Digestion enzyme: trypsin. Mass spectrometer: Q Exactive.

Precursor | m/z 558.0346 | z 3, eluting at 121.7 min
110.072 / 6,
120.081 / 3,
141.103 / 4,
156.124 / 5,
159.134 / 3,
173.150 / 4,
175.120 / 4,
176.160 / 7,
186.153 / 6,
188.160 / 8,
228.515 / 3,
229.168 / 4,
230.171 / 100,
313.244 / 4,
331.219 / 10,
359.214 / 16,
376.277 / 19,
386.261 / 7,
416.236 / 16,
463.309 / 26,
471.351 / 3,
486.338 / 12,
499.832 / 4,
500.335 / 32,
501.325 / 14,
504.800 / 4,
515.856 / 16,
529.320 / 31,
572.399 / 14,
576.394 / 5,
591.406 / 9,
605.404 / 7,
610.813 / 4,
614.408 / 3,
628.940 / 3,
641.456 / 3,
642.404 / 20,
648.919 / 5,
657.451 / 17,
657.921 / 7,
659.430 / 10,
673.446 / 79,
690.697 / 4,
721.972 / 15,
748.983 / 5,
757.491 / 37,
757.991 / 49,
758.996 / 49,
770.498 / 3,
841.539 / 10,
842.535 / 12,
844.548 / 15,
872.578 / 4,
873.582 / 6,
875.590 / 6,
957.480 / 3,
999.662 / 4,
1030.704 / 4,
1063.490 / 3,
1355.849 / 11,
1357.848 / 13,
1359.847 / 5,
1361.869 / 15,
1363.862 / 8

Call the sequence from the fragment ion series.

Given a precursor m/z of 558.0346 and a charge of 3+, the neutral mass equals 1671.082 Da.

Here is the y series, read from the C-terminus and starting from water plus a proton (19.018):
y1 376.277: +357.259 = K(+229.16)
y2 463.309: +87.032 = S
y3 576.394: +113.085 = L/I
y4 673.446: +97.052 = P
y5 1030.704: +357.258 = K(+229.16)
Delta (MH+ - last y): 641.39 = a gap of unknown composition

Stepping through the b ions from the N-terminus, beginning from a proton (1.007):
b1 359.214: +358.207 = E with the terminal +229.16
b2 416.236: +57.022 = G
b3 529.320: +113.084 = L/I
b4 642.404: +113.084 = L/I
b5 999.662: +357.258 = K(+229.16)

Peptide match [+229.1629]-EGIIK[+229.1629]PISK[+229.1629]; calc. mass 1671.090 Da. Caveat: nothing in these steps tells L from I.

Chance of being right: 0.99
Fragment ions: intact tag at 230.171; y4 at 673.446; b5^2+ at 500.335; b3 at 529.320; y2 at 463.309; b4 at 642.404; y1 at 376.277; y8^2+ at 657.451; y5^2+ at 515.856; b1 at 359.214; b2 at 416.236; y6^2+ at 572.399; a3 at 501.325; a1 at 331.219; b7^2+ at 605.404; y3 at 576.394; b8^2+ at 648.919; y5 at 1030.704; b5 at 999.662; y7^2+ at 628.940; int IK[+229.1629] at 471.351; a4 at 614.408; int GIIK[+229.1629] at 641.456